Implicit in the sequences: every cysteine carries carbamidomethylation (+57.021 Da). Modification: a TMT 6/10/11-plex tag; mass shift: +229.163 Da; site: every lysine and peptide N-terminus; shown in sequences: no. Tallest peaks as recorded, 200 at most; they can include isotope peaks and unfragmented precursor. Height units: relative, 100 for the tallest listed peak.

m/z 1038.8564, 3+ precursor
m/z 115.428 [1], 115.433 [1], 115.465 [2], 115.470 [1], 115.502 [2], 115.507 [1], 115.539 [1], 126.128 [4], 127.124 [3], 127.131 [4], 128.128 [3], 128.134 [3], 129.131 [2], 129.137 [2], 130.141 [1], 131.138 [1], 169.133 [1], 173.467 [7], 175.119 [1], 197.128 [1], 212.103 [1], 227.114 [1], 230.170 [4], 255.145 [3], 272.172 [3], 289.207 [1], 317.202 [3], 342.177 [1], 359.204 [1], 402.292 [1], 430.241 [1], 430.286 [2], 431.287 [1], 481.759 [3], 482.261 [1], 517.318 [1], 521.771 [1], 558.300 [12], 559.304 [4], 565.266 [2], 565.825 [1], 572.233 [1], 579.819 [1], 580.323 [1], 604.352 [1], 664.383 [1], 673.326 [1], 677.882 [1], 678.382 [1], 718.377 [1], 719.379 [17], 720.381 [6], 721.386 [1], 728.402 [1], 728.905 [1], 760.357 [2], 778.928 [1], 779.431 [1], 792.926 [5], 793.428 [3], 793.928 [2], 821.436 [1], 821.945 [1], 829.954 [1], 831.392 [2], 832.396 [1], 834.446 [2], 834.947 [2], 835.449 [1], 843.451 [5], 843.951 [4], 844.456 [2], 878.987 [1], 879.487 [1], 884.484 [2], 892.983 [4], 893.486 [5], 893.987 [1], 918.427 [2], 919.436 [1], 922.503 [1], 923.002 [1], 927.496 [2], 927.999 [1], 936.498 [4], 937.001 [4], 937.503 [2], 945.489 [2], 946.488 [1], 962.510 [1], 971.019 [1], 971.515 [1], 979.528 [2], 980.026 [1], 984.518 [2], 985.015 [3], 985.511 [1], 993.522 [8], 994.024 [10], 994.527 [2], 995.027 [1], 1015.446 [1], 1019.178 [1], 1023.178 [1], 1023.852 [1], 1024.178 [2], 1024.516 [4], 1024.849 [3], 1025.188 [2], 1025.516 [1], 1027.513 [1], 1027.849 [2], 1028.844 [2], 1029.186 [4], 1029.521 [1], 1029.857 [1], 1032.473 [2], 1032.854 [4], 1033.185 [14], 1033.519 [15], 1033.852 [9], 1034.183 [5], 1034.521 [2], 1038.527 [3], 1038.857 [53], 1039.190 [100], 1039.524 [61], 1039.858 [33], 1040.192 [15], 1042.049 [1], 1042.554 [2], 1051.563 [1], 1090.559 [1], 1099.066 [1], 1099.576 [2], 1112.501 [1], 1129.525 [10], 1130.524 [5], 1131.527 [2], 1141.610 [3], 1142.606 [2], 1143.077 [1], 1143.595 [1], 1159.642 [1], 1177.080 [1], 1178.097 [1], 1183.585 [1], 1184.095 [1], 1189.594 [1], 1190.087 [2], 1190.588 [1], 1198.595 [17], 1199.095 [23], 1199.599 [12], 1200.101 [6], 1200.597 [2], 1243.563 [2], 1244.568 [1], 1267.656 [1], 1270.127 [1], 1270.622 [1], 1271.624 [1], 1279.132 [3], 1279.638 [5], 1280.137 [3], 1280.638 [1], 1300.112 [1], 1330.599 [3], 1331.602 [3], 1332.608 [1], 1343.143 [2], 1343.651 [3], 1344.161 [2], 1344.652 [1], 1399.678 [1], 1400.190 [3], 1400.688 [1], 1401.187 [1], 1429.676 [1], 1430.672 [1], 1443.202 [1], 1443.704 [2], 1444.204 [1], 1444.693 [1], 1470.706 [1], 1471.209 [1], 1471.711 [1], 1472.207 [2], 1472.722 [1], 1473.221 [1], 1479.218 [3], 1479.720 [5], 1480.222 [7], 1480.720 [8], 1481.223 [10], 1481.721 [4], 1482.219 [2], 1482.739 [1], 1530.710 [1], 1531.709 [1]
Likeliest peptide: SISSDSRPVPVTETVSNPNSASDQASPR, very high, 99%
PTMs: only the fixed ones | Chemical formula: C125[13C]4H213N38[15N]O50 | Mass error: +1.5 ppm | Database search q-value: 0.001 | Measured neutral mass: 3113.547 Da
Explained peaks: 126.128 reporter, 127.124 reporter, 127.131 reporter, 128.128 reporter, 128.134 reporter, 129.131 reporter, 129.137 reporter, 130.141 reporter, 131.138 reporter, 169.133 int PV-28, 175.119 y1, 197.128 int PV, 212.103 int NP, 230.170 intact tag, 255.145 y2-17, 272.172 y2, 289.207 a1, 317.202 b1, 342.177 y3-17, 359.204 y3, 402.292 a2, 430.241 y4, 430.286 b2, 431.287 b2 M+1, 481.759 b7^2, 482.261 b7^2 M+1, 517.318 b3, 521.771 b8-17^2, 558.300 y5, 559.304 y5 M+1, 565.266 y11^2, 572.233 int PNSASD, 579.819 b9^2, 580.323 b9^2 M+1, 604.352 b4, 673.326 y6, 677.882 b11^2, 678.382 b11^2 M+1, 719.379 b5, 720.381 b5 M+1, 721.386 b5 M+2, 728.402 b12^2, 728.905 b12^2 M+1, 760.357 y7, 792.926 b13^2, 793.428 b13^2 M+1, 793.928 b13^2 M+2, 831.392 y8, 832.396 y8 M+1, 834.446 b14-18^2, 834.947 b14-18^2 M+1, 835.449 b14-18^2 M+2, 843.451 b14^2, 843.951 b14^2 M+1, 844.456 b14^2 M+2, 892.983 b15^2, 893.486 b15^2 M+1, 893.987 b15^2 M+2, 918.427 y9, 919.436 y9 M+1, 927.496 b16-18^2, 927.999 b16-18^2 M+1, 936.498 b16^2, 937.001 b16^2 M+1, 937.503 b16^2 M+2, 945.489 b7-17, 946.488 b7-17 M+1, 962.510 b7, 984.518 b17-18^2, 985.015 b17-17^2, 985.511 b17-17^2 M+1, 993.522 b17^2, 994.024 b17^2 M+1, 994.527 b17^2 M+2, 995.027 b17^2 M+3, 1015.446 y10-17, 1032.473 y10, 1032.854 parent-18^3, 1033.185 parent-17^3, 1033.519 parent-17^3 M+1, 1033.852 parent-17^3 M+2, 1034.183 parent-17^3 M+3, 1038.857 parent^3, 1039.190 parent^3 M+1, 1039.524 parent^3 M+2, 1039.858 parent^3 M+3, 1042.049 b18^2, 1042.554 b18^2 M+1, 1090.559 b19-17^2, 1099.066 b19^2, 1099.576 b19^2 M+1, 1112.501 y11-17, 1129.525 y11, 1130.524 y11 M+1, 1131.527 y11 M+2, 1141.610 b9-17, 1142.606 b9-17 M+1, 1189.594 y23-18^2, 1190.087 y23-17^2, 1190.588 y23-17^2 M+1, 1198.595 y23^2, 1199.095 y23^2 M+1, 1199.599 y23^2 M+2, 1200.101 y23^2 M+3, 1243.563 y12, 1244.568 y12 M+1, 1270.127 b23-18^2, 1270.622 b23-18^2 M+1, 1279.132 b23^2, 1279.638 b23^2 M+1, 1280.137 b23^2 M+2, 1280.638 b23^2 M+3, 1330.599 y13, 1331.602 y13 M+1, 1332.608 y13 M+2, 1399.678 y27^2, 1400.190 y27^2 M+1, 1400.688 y27^2 M+2, 1401.187 y27^2 M+3, 1429.676 y14, 1430.672 y14 M+1, 1530.710 y15, 1531.709 y15 M+1

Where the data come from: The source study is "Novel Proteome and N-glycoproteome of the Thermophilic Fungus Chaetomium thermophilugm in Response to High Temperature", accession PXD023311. Sampled organism(s): Thermochaetoides thermophila. Recorded for this sample: strain: CGMCC 3.17990; material: mycelium; medium: CCM medium; time: 3 days growth; temperature: 30, 50 and 55 °C mixed in one TMT set; fraction: 1. Digestion enzyme: trypsin. The measurements used Q Exactive Plus as the mass spectrometer and HCD for fragmentation.